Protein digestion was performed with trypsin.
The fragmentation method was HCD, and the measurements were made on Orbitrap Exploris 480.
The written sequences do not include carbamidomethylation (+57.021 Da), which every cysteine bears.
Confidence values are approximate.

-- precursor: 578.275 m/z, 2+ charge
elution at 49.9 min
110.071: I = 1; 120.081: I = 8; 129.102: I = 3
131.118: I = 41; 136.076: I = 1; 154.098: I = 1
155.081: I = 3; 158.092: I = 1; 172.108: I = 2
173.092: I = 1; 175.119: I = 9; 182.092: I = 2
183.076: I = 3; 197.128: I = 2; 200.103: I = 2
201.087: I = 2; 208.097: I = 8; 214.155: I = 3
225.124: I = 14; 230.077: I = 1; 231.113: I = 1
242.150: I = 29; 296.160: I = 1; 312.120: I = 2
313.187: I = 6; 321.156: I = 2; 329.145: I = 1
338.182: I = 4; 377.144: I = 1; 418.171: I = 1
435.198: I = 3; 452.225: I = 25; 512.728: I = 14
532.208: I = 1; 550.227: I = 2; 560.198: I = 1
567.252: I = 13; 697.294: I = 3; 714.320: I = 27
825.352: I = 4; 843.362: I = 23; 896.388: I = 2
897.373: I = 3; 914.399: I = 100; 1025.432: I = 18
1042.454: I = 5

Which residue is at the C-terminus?
Arginine, i.e. R.

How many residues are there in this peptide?
The peptide is 9 residues long.

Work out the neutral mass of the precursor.
That works out to 1154.535 Da: (m/z − 1.00728) × 2.

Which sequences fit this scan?
LQAEFDNYR, very strong

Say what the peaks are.
175.119 (y1) | 338.182 (y2) | 452.225 (y3) | 567.252 (y4) | 714.320 (y5) | 843.362 (y6) | 914.399 (y7) | 1042.454 (y8) | 242.150 (b2) | 313.187 (b3) | 158.092 (y1-NH3) | 321.156 (y2-NH3) | 435.198 (y3-NH3) | 550.227 (y4-NH3) | 697.294 (y5-NH3) | 825.352 (y6-H2O) | 896.388 (y7-H2O) | 897.373 (y7-NH3) | 1025.432 (y8-NH3) | 512.728 (y8-H2O(2+)) | 225.124 (b2-NH3) | 296.160 (b3-NH3) | 214.155 (a2) | 172.108 (int. QA-CO) | 173.092 (int. AE-CO) | 183.076 (int. AE-H2O) | 200.103 (int. QA) | 201.087 (int. AE) | 230.077 (int. DN) | 329.145 (int. QAE) | 377.144 (int. FDN) | 120.081 (imm(F)) | 136.076 (imm(Y))

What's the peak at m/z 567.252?
Peak m/z 567.252 -> y4: the last 4 residues (DNYR), charge 1+.

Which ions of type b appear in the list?
b2 and b3.

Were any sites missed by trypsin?
Zero.